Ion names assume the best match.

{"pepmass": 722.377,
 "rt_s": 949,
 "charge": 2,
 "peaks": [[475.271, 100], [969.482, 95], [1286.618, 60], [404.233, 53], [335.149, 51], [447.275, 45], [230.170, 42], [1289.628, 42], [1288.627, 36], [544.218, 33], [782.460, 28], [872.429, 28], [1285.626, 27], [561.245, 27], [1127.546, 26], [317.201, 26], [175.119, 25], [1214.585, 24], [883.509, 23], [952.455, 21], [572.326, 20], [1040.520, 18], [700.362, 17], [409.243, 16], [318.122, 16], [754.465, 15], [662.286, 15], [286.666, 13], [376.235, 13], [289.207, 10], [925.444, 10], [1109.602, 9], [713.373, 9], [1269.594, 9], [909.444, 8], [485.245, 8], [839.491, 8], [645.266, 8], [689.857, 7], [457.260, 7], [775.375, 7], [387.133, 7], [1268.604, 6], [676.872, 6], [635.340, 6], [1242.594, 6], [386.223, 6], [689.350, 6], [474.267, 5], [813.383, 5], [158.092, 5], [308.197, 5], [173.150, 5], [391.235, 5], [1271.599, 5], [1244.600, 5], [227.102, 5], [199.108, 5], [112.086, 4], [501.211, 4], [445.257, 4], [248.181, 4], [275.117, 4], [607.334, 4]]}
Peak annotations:
175.119 y1
335.149 y2
561.245 y4
662.286 y5
775.375 y6
872.429 y7
969.482 y8
485.245 y8^2
1040.520 y9
1127.546 y10
317.201 b1
404.233 b2
475.271 b3
572.326 b4
782.460 b6
883.509 b7
1109.602 b9
158.092 y1-NH3
318.122 y2-NH3
544.218 y4-NH3
645.266 y5-NH3
952.455 y8-NH3
386.223 b2-H2O
457.260 b3-H2O
289.207 a1
376.235 a2
447.275 a3
754.465 a6
713.373 p-H2O^2
199.108 int(TP)
227.102 int(PE)
308.197 int(PPI)
387.133 int(PEC(+57.02))
409.243 int(PPIT)
635.340 int(PPITPE)
112.086 immonium R-NH3
230.170 whole tag
Call: (+229.16)-SSAPPITPEC(+57.02)R - 0.99
Mods: a TMT 6/10/11-plex tag on the N-terminus and carbamidomethylation on C10
Theoretical neutral mass: 1442.7391 Da
Taxon: Homo sapiens
Order taken from the database: P8-E9

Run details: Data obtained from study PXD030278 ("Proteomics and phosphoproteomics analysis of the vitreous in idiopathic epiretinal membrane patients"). This one is from Homo sapiens. The sample: material: vitreous humor. The proteins had been digested by trypsin. MS instrument: Orbitrap Exploris 480 | fragmentation: HCD.